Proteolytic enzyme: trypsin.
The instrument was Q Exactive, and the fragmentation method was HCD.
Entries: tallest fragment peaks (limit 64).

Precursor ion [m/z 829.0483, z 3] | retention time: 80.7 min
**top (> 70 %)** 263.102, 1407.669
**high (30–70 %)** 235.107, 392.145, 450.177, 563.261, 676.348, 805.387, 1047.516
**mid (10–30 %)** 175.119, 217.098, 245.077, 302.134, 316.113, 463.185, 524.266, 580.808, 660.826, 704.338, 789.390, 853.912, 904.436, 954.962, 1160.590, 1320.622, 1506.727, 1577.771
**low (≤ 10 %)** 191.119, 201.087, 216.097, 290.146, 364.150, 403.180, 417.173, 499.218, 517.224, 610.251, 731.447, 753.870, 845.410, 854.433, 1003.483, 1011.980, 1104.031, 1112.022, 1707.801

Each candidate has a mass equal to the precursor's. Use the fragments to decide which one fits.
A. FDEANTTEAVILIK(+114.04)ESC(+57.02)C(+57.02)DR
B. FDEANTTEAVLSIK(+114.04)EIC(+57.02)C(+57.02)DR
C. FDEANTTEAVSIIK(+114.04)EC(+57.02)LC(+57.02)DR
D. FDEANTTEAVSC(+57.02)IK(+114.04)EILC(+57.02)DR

D, namely FDEANTTEAVSC(+57.02)IK(+114.04)EILC(+57.02)DR.

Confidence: 0.99
Assignments:
175.119  y1 +R
290.146  y2 +D
450.177  y3 +C(+57.02)
563.261  y4 +L
676.348  y5 +I
805.387  y6 +E
1047.516  y7 +K(+114.04)
524.266  y7++
580.808  y8++ +I
660.826  y9++ +C(+57.02)
1407.669  y10 +S
704.338  y10++
1506.727  y11 +V
753.870  y11++
1577.771  y12 +A
789.390  y12++
853.912  y13++ +E
904.436  y14++ +T
954.962  y15++ +T
1011.980  y16++ +N
1112.022  y18++ +EA
263.102  b2 +FD
392.145  b3 +E
463.185  b4 +A
235.107  a2
364.150  a3
201.087  internal EA
216.097  internal NT
245.077  internal DE
302.134  internal TEA
316.113  internal DEA
403.180  internal TTEA